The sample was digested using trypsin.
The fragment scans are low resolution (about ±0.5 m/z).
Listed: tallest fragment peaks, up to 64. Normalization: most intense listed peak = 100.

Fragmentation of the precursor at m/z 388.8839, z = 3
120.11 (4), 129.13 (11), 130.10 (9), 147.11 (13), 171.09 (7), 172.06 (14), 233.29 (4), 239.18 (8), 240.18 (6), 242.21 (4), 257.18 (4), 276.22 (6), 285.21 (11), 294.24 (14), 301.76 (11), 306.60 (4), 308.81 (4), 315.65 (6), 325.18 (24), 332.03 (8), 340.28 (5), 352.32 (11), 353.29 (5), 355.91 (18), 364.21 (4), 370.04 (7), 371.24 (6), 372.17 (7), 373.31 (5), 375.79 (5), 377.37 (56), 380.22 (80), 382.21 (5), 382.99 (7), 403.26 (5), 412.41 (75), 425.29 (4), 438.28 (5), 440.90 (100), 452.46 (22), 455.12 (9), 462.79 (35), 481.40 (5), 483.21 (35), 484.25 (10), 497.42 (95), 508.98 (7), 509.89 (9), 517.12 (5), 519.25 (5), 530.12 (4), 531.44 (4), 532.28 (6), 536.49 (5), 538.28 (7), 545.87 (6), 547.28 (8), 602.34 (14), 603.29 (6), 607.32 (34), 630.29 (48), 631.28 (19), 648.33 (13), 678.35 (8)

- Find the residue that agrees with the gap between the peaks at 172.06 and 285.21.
  The gap is 113.15, which matches leucine or isoleucine (L/I), residue mass 113.08.

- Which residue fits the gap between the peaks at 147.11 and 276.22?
  The gap comes to 129.11. The residue that fits is glutamate (E), residue mass 129.04.

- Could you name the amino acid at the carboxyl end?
  K = lysine.

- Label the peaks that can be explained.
  440.90 y8++, 497.42 y9++, 412.41 y7++, 325.18 b4-NH3, 355.91 y6++, 294.24 y8+++, 172.06 b2, 147.11 y1, 129.13 y1-H2O, 285.21 b3, 455.12 b5, 509.89 b10++, 332.03 y9+++, 276.22 y2, 257.18 a3

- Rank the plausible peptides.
  #1 GNLGIHISPEK (prob. 99%)

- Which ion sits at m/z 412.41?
  mz=412.41; ion=y7++; description=the last 7 residues (IHISPEK), charge 2+